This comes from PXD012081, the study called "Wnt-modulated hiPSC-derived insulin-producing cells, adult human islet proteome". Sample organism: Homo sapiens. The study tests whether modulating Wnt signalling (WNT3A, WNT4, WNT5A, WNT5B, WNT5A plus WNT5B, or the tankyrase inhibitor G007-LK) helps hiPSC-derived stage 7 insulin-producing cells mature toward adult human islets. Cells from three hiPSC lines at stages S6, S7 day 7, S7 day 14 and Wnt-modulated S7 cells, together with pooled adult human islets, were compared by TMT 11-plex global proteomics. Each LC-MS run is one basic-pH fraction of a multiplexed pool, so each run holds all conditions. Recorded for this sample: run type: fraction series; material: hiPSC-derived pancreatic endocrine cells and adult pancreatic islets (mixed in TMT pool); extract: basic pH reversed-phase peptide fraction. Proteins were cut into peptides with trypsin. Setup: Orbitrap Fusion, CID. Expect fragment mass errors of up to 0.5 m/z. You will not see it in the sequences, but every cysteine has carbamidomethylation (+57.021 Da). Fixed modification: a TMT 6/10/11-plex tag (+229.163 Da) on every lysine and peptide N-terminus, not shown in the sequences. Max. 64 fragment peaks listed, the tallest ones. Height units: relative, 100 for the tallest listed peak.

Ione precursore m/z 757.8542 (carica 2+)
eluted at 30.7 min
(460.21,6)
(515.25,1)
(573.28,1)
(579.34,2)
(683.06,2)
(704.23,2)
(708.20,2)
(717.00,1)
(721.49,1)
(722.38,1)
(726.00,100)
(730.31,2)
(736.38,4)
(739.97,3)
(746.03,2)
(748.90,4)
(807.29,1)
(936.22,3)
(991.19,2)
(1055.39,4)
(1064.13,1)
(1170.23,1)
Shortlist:
1. DDLYAEQM(+15.99)ER, probability 99%
Formula: C60[13C]4H100N15[15N]O24S; Matched intensity: 15%; Backbone bonds with an ion: 4 of 9; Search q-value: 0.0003; Species: Homo sapiens; Stretches of unproven order: D1-D2, L3-Y4, Q7-R10
Peak labels: 1055.39 [y8]; 460.21 [b2]; 736.38 [b4]; 807.29 [b5]; 936.22 [b6]; 748.90 [parent-H2O 2+]